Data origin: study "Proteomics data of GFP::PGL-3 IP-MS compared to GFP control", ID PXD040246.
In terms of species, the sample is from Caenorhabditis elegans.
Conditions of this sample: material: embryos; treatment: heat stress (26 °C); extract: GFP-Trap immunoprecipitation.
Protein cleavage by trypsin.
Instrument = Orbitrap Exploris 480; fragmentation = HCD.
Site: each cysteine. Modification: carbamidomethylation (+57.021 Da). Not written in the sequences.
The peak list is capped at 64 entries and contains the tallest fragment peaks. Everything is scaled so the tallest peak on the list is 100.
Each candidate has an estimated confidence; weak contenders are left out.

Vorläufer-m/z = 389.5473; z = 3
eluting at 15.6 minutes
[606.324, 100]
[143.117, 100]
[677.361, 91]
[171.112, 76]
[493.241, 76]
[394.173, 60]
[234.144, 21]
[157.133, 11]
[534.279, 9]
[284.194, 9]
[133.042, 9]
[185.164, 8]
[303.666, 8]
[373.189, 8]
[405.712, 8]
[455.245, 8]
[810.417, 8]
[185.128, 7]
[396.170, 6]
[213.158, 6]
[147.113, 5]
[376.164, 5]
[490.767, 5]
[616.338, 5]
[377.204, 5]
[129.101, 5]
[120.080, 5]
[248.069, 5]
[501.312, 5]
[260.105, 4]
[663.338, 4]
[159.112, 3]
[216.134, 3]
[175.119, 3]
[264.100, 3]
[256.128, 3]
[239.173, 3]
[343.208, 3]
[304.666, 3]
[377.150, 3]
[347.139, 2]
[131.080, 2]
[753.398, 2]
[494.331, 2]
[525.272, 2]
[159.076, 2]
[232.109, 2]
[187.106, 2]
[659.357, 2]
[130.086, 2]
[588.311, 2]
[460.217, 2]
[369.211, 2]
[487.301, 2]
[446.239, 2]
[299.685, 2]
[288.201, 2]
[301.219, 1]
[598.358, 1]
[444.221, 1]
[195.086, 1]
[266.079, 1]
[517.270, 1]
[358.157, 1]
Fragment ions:
175.119  y1
288.201  y2
501.312  y4
616.338  y5
753.398  y6
377.204  y6 2+
810.417  y7
405.712  y7 2+
455.245  y8 2+
490.767  y9 2+
534.279  y10 2+
187.106  b2
446.239  y8-H2O 2+
525.272  y10-H2O 2+
159.112  a2
Putative IDs:
1. VSAVGHDNVIR (prob. 90%)
Elemental formula: C49H83N17O16; Calculated monoisotopic mass: 1165.6204 Da; Precursor error: -0.3 ppm; Matched intensity: 9%; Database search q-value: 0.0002; Source protein: Serine/threonine-protein kinase chk-1 (chk-1, Q9N3Z3); Organism: Caenorhabditis elegans; Observed mass: 1165.620 Da